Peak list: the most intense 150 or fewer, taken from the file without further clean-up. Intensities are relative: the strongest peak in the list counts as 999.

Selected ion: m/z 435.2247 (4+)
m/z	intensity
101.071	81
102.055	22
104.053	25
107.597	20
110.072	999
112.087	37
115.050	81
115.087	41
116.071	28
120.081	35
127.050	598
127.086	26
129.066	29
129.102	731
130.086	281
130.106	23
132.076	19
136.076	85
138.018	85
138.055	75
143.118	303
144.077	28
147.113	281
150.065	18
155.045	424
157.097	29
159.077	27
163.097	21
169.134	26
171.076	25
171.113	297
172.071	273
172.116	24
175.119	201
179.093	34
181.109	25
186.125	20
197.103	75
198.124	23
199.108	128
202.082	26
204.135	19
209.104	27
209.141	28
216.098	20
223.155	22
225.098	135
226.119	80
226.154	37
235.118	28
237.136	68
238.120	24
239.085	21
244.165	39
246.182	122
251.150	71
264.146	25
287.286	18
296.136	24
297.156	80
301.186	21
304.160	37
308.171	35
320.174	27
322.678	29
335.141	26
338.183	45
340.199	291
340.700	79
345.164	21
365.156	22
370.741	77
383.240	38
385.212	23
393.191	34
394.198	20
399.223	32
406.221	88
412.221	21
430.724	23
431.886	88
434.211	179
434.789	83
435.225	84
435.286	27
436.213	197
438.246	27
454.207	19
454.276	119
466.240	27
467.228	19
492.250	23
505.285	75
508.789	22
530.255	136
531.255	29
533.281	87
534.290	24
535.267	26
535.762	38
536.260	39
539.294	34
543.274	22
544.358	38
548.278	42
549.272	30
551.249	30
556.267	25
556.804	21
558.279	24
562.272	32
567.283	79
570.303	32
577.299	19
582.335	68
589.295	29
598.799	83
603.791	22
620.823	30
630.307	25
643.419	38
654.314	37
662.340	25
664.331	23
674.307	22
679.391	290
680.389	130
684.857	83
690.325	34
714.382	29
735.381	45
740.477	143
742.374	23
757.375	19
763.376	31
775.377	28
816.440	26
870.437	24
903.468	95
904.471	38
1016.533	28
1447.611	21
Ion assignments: 147.113 = y1, 246.182 = y2, 383.240 = y3, 454.276 = y4, 582.335 = y5, 679.391 = y6, 340.199 = y6^2+, 816.440 = y7, 903.468 = y8, 508.789 = y9^2+, 385.212 = y10^3+, 620.823 = y11^2+, 684.857 = y13^2+, 735.381 = y14^2+, 172.071 = b2, 530.255 = b11^2+, 129.102 = y1-H2O, 130.086 = y1-NH3, 155.045 = b2-NH3, 144.077 = a2, 430.724 = p-H2O^4+, 435.225 = p^4+, 216.098 = internal GAS, 296.136 = internal ASH, 297.156 = internal PQA, 308.171 = internal AHV, 338.183 = internal SHL, 434.211 = internal HPQA, 533.281 = internal PQAHV, 101.071 = Q immonium, 110.072 = H immonium, 130.106 = y1-H2O isotope, 340.700 = y6^2+ isotope, 680.389 = y6 isotope, 904.471 = y8 isotope
Matches:
1. GNPTGASHLSHPQAHVK	99%
Modified residues: none
Precursor error: -0.6 ppm
Explained intensity: 49%
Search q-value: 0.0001
Source protein: C2H2 transcription factor RfeC (NCU05285, Q7S912)
Measured neutral mass: 1736.870 Da

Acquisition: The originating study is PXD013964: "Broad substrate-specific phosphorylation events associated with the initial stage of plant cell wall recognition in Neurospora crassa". The origin of the sample is Neurospora crassa. Recorded for this sample: strain: FGSC 2489; genotype: wild type; medium: Vogel's salts, pre-grown on 2% sucrose; treatment: glucomannodextrins; dose: 2 mM; time: 2 minute. Peptides were generated by digestion with trypsin. The instrument was Q Exactive.